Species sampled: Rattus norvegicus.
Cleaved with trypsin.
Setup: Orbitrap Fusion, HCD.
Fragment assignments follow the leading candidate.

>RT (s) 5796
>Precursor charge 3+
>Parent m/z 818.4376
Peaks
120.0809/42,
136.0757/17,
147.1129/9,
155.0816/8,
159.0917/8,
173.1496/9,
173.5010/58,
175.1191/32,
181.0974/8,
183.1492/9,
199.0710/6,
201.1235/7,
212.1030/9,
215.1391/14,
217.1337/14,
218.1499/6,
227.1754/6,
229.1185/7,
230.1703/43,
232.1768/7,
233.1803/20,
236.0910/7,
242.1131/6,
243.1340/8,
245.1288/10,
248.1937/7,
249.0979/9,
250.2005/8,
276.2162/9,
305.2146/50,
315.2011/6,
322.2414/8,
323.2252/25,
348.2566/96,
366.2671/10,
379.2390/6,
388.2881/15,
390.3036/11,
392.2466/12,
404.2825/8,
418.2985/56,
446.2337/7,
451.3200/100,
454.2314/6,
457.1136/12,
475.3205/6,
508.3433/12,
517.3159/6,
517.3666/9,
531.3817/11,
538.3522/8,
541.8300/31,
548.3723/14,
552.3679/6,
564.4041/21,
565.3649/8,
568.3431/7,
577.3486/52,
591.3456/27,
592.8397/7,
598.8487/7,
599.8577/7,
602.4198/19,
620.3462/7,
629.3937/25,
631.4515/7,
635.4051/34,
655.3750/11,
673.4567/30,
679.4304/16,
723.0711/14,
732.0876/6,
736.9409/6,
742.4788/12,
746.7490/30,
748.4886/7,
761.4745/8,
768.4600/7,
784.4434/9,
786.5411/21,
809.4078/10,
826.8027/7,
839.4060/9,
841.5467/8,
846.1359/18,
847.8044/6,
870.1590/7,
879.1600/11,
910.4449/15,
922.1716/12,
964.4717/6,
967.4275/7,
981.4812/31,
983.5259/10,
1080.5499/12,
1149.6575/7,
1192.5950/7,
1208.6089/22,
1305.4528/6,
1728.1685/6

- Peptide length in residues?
  20 residues.

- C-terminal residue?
  It is arginine (R).

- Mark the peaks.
  175.1191 is y(1)+ +R | 839.4060 is y(7)+ | 910.4449 is y(8)+ +A | 981.4812 is y(9)+ +A | 1080.5499 is y(10)+ +V | 1208.6089 is y(11)+ +Q | 418.2985 is b(1)+ +[+304.2071]-L | 629.3937 is b(3)+ +PN | 742.4788 is b(4)+ +L | 841.5467 is b(5)+ +V | 390.3036 is a(1)+ | 136.0757 is immonium Y | 305.2146 is intact tag

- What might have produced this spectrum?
  #1 [+304.2071]-LPNLVDM[+15.9949]AAQVAAGMAYIER, 90%

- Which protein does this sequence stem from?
  Tyrosine-protein kinase Fyn (Fyn, Q62844), residues 364 to 383.

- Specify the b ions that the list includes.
  b1, b3, b4 and b5.